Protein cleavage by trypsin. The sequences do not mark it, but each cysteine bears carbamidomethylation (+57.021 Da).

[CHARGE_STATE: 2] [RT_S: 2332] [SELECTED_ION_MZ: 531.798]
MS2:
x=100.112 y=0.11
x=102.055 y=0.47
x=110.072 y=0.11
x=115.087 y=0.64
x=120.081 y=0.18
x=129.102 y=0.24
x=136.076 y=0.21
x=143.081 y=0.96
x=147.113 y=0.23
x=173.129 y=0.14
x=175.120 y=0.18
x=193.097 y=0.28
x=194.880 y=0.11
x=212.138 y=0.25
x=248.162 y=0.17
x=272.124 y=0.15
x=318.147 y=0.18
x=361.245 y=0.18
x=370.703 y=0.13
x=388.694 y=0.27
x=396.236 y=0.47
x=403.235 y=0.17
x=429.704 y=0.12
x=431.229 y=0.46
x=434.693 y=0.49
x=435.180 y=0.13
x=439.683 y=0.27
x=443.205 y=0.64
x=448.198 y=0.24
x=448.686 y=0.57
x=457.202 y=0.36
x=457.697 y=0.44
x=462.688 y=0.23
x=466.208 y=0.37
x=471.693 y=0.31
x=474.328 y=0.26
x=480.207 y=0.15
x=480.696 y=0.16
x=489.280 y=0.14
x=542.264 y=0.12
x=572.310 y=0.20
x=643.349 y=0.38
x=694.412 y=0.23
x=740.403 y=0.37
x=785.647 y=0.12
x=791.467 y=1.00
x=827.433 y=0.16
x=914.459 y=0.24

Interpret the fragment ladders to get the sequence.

For precursor m/z 531.798 and charge 2+: neutral mass 1061.581 Da.

Series: y; read from: C-terminus; start: water plus a proton (19.018):
y1 147.113: +128.095 = K
y2 248.162: +101.049 = T
y3 361.245: +113.083 = L/I
y4 474.328: +113.083 = L/I
y6 694.412: +220.084 = possibly G + Y (order not shown)
y7 791.467: +97.055 = P
MH+ - last y ion: 271.12 = possibly D + R (order not shown)

b ions: N-terminus first, starting mass one proton (1.007):
b2 143.081: +142.074 = perhaps A + A
b3 272.124: +129.043 = E

The steps fix [142.074 Da]EP[220.084 Da]LLTK, where a mass stands for residues that they leave open. I and L are not distinguished.

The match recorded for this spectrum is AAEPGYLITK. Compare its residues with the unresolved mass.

AA weighs 142.074, for the gap of 142.074.
GY weighs 220.085, for the gap of 220.084.
Peptide mass: 1061.576 Da (calculated).

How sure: probable
Peak assignments:
102.06	E immonium
115.09	a2+
129.10	y1-H2O+
136.08	Y immonium
143.08	b2+
147.11	y1+
248.16	y2+
272.12	b3+
318.15	int(PGY)
361.25	y3+
396.24	y7++
431.23	int(PGYL)
474.33	y4+
694.41	y6+
791.47	y7+